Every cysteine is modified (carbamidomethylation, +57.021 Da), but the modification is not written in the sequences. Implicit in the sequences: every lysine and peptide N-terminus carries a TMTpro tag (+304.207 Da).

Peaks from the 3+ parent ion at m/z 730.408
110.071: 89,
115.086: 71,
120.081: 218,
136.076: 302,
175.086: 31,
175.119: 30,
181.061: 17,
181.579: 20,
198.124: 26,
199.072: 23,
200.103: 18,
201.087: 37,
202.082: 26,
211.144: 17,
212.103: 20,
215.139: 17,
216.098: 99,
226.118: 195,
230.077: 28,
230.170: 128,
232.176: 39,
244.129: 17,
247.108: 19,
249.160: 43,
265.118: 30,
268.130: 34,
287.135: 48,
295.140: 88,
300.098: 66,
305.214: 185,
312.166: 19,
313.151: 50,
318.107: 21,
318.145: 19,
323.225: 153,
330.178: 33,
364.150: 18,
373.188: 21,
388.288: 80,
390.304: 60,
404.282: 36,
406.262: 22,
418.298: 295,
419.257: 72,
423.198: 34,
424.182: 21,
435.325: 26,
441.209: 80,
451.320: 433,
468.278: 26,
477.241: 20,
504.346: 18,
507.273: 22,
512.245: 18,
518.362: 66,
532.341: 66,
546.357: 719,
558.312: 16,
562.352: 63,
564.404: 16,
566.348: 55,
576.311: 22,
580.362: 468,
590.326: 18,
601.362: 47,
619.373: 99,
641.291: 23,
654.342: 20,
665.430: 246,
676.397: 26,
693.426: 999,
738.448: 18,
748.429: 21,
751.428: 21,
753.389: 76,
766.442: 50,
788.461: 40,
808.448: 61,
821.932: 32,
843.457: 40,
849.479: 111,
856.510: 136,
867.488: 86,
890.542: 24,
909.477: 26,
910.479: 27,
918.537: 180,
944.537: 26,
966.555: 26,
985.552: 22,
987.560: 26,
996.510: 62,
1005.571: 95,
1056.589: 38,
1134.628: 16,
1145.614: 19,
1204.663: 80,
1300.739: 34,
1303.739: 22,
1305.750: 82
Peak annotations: 693.426 b3+; 546.357 b2+; 580.362 y2+; 451.320 y1+; 136.076 immonium Y; 418.298 b1+; 665.430 a3+; 120.081 immonium F; 226.118 int. PQ; 305.214 intact tag; 918.537 b5+; 856.510 y4+; 216.098 int. QS; 1005.571 b6+; 295.140 int. PQS-H2O; 1204.663 b8+; 441.209 int. PQSQ; 518.362 a2+; 562.352 y2-H2O+; 390.304 a1+; 313.151 int. PQS; 287.135 int. SQA; 1056.589 y6+; 201.087 int. AE; 987.560 b6-H2O+; 198.124 int. PQ-CO; 676.397 b3-NH3+; 890.542 a5+; 641.291 int. PQSQAE; 985.552 y5+; 373.188 int. QFP; 364.150 int. AEY; 200.103 int. QA; 512.245 int. PQSQA
Suggested sequence: LQFPQSQAEYIEK
Reliability: very strong, 99%
Elemental formula: C88[13C]14H159N19[15N]4O29 | Calculated monoisotopic mass: 2188.2025 Da | Bond coverage: 10 of 12 | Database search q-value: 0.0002 | Protein: Box C/D snoRNA protein 1 (Znhit6, Q3UFB2) | Location: 341-353 | Precursor neutral mass: 2188.202 Da | Order not fixed by the main ion series: P4-Q5, Y10-I11

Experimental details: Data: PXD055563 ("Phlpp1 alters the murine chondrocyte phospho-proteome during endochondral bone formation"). Sample: Mus musculus. Conditions of this sample: material: chondrocytes; extract: total protein (unenriched); fraction: 08. The proteins were cleaved with trypsin. Instrument of acquisition: Orbitrap Fusion Lumos.